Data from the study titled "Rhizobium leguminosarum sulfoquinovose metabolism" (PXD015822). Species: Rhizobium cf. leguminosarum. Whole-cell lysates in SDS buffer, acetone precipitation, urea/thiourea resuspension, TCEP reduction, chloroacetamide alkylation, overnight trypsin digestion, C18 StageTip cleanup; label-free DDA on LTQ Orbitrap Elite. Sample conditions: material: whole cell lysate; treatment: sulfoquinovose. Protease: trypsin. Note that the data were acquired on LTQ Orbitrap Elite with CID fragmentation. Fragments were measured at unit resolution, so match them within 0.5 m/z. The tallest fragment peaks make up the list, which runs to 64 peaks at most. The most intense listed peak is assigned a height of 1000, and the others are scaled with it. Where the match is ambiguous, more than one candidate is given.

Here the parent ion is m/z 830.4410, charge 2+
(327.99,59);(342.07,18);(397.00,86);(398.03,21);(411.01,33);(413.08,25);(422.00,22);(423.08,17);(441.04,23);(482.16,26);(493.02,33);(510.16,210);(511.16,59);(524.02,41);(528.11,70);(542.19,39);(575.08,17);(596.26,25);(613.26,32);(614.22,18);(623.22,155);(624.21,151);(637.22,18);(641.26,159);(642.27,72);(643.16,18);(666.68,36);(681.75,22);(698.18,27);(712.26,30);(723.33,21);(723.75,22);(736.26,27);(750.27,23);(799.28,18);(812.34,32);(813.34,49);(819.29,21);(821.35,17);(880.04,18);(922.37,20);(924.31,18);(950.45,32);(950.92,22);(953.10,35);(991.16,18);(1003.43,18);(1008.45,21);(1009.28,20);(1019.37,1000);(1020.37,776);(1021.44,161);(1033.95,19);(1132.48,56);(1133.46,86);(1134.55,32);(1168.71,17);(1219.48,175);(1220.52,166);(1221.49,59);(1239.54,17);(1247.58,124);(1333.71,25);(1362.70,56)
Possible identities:
* VDIISLPWNEAFQK, firm
Mods: none | Theoretical neutral mass: 1658.8668 Da | Backbone bonds with an ion: 9 of 13 | Order not shown by the fragments: V1-D2, N9-E10, F12-K14
Peak identities:
(327.99,59) b3;(342.07,18) ?;(397.00,86) ?;(398.03,21) ?;(411.01,33) ?;(413.08,25) a4;(422.00,22) y3;(423.08,17) ?;(441.04,23) b4;(482.16,26) ?;(493.02,33) y4;(510.16,210) b5-H2O;(511.16,59) ?;(524.02,41) ?;(528.11,70) b5;(542.19,39) ?;(575.08,17) ?;(596.26,25) ?;(613.26,32) a6;(614.22,18) ?;(623.22,155) b6-H2O;(624.21,151) ?;(637.22,18) ?;(641.26,159) b6;(642.27,72) b6 M+1;(643.16,18) ?;(666.68,36) ?;(681.75,22) ?;(698.18,27) ?;(712.26,30) ?;(723.33,21) y12^2;(723.75,22) ?;(736.26,27) y6;(750.27,23) ?;(799.28,18) ?;(812.34,32) ?;(813.34,49) ?;(819.29,21) ?;(821.35,17) ?;(880.04,18) ?;(922.37,20) y7;(924.31,18) ?;(950.45,32) ?;(950.92,22) ?;(953.10,35) ?;(991.16,18) ?;(1003.43,18) ?;(1008.45,21) ?;(1009.28,20) ?;(1019.37,1000) y8;(1020.37,776) y8 M+1;(1021.44,161) ?;(1033.95,19) ?;(1132.48,56) y9;(1133.46,86) ?;(1134.55,32) ?;(1168.71,17) ?;(1219.48,175) y10;(1220.52,166) ?;(1221.49,59) ?;(1239.54,17) ?;(1247.58,124) ?;(1333.71,25) ?;(1362.70,56) ?